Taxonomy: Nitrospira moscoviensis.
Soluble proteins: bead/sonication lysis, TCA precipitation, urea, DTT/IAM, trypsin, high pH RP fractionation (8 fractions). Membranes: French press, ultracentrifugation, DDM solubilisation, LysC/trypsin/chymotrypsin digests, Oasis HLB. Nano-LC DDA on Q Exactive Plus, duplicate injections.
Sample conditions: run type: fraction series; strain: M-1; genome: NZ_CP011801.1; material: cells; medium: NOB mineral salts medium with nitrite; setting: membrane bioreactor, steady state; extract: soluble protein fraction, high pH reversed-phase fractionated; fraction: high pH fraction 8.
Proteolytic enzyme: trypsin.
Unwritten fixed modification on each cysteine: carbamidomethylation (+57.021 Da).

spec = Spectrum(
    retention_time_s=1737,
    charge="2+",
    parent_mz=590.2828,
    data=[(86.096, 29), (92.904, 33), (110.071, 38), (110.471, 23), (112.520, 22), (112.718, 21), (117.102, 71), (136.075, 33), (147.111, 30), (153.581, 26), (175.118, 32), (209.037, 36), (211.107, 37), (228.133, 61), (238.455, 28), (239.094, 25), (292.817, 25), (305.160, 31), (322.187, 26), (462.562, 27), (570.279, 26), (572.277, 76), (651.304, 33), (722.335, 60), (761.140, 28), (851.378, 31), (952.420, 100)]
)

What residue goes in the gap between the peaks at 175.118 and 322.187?
The observed gap, 147.069, agrees with the residue mass of phenylalanine (F), 147.068.

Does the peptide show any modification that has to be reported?
Modifications to report: none.

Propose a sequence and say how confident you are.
{"VQTEAEAEFR": "near certain"}

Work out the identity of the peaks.
y1 at 175.12, y2 at 322.19, y5 at 651.30, y6 at 722.34, y7 at 851.38, y8 at 952.42, b2 at 228.13, y2-NH3 at 305.16, b2-NH3 at 211.11

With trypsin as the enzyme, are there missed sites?
Missed sites: 0.